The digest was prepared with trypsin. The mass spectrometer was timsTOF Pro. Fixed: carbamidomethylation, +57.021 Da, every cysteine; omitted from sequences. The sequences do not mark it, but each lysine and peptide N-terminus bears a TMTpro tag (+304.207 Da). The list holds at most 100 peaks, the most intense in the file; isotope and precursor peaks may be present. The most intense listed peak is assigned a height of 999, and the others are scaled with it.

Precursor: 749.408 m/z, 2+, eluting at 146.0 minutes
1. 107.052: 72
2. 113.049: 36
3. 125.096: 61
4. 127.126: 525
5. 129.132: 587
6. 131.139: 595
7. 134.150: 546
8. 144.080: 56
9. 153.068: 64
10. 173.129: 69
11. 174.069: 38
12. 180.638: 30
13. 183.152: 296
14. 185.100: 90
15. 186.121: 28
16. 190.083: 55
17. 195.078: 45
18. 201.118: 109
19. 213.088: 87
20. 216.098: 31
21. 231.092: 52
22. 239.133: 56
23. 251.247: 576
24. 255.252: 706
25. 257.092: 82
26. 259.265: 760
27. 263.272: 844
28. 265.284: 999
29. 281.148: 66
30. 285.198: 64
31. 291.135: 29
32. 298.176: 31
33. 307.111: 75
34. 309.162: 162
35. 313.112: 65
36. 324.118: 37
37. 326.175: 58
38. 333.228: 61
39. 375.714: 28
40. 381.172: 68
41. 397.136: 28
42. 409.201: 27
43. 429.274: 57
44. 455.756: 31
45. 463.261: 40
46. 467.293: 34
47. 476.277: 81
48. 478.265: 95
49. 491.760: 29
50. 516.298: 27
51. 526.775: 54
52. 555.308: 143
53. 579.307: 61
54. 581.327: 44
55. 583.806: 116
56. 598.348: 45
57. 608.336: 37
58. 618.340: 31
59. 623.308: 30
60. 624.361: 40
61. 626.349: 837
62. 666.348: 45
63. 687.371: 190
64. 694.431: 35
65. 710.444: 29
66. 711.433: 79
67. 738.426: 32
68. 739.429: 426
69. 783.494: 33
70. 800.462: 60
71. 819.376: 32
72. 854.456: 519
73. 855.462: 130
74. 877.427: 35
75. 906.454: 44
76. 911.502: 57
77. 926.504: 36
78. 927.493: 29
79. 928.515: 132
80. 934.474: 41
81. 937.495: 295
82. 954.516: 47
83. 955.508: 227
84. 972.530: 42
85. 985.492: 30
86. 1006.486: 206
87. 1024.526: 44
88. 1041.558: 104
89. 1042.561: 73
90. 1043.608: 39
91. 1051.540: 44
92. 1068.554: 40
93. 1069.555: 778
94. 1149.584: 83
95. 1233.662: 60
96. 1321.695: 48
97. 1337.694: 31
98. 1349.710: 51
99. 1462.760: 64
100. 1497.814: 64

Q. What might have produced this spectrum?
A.
#1 YSALDTNPLSL, 99%

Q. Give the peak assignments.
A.
  127.126 reporter ion
  129.132 reporter ion
  131.139 reporter ion
  134.150 reporter ion
  298.176 int PLS
  429.274 y4
  555.308 b2
  598.348 a3
  608.336 b3-H2O
  626.349 b3
  711.433 a4
  739.429 b4
  854.456 b5
  855.462 b5 13C
  937.495 b6-H2O
  955.508 b6
  1041.558 a7
  1042.561 a7 13C
  1051.540 b7-H2O
  1069.555 b7
  1149.584 b8-NH3
  1349.710 b10-NH3
  1497.814 p

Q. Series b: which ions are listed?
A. b2, b3, b4, b5, b6 and b7.

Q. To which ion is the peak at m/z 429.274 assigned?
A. You are looking at y4 at m/z 429.274, which corresponds to the last 4 residues (PLSL), charge 1+.